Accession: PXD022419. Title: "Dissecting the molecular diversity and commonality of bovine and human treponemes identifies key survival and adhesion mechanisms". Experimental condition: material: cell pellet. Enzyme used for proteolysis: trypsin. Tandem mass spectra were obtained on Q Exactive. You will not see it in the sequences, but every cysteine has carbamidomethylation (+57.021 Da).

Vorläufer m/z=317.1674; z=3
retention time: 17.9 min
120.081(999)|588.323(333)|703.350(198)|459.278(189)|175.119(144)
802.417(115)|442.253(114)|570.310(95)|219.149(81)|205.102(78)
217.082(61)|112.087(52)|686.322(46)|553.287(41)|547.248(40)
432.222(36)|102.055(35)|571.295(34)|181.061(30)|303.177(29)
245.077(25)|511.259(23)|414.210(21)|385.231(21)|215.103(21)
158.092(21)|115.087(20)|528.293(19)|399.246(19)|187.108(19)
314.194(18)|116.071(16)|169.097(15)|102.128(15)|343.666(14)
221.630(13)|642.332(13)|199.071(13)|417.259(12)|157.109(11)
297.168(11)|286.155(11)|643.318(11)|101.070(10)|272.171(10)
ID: FVDEGARR, 99%
PTMs: none; Calculated monoisotopic mass: 948.4777 Da; Mass error: +2.8 ppm; Explained intensity: 85%; Cleavages seen: 5 of 7; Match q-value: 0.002; Source protein: Urocanate reductase (FUT82_04145, A0A0B7GRK1); Observed mass: 948.480 Da; Residues the ladder does not order: G5-R7
Annotated peaks: 120.081 immonium F; 588.323 y5; 703.350 y6; 459.278 y4; 175.119 y1; 802.417 y7; 442.253 y4-NH3; 570.310 y5-H2O; 219.149 a2; 217.082 int. DE-CO; 112.087 immonium R-NH3; 686.322 y6-NH3; 102.055 immonium E; 571.295 y5-NH3; 245.077 int. DE; 414.210 int. EGAR; 385.231 y3-NH3; 215.103 int. VD; 158.092 y1-NH3; 187.108 int. VD-CO; 314.194 y2-NH3; 343.666 y6-NH3 2+; 221.630 y4-NH3 2+; 157.109 y1-H2O; 286.155 y5-NH3 2+